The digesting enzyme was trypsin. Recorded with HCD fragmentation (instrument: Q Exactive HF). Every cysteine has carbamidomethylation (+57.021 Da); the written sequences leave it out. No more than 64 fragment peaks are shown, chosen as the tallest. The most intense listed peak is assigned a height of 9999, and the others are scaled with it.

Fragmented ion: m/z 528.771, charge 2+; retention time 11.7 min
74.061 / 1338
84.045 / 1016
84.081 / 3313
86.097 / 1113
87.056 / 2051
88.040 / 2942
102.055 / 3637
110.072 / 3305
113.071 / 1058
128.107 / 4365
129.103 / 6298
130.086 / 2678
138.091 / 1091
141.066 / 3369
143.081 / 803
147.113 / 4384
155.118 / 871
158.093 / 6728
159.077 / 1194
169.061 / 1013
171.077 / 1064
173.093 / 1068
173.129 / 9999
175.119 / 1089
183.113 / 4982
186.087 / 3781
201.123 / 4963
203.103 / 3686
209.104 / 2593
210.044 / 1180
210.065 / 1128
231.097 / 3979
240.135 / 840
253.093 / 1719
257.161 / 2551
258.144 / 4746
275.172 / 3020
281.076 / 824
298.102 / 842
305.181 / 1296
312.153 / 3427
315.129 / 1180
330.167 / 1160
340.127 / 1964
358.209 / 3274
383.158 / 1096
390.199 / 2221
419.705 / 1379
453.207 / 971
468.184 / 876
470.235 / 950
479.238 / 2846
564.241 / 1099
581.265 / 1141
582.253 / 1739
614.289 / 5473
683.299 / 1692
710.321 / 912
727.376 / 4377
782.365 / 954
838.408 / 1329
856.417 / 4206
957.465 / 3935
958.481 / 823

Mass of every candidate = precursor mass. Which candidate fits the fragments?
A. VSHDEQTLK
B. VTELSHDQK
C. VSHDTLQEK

It is B, VTELSHDQK. How many b and y ions does each candidate match? 3 for A, 11 for B and 3 for C.

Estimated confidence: very high
Explained peaks:
- 74.06: T immonium
- 84.05: E-H2O immonium
- 84.08: K-NH3 immonium
- 86.10: L/I immonium
- 88.04: D immonium
- 102.06: E immonium
- 110.07: H immonium
- 129.10: y_1-H2O
- 130.09: y_1-NH3
- 147.11: y_1
- 173.13: a_2
- 183.11: b_2-H2O
- 201.12: b_2
- 203.10: int(TE-CO)
- 231.10: int(TE)
- 253.09: int(HD)
- 257.16: y_2-H2O
- 258.14: y_2-NH3
- 275.17: y_2
- 312.15: b_3-H2O
- 330.17: b_3
- 340.13: int(SHD)
- 390.20: y_3
- 419.71: y_7-H2O++
- 453.21: int(LSHD)
- 468.18: int(SHDQ)
- 470.24: y_8-H2O++
- 479.24: y_8++
- 614.29: y_5
- 727.38: y_6
- 782.37: b_7
- 838.41: y_7-H2O
- 856.42: y_7
- 957.47: y_8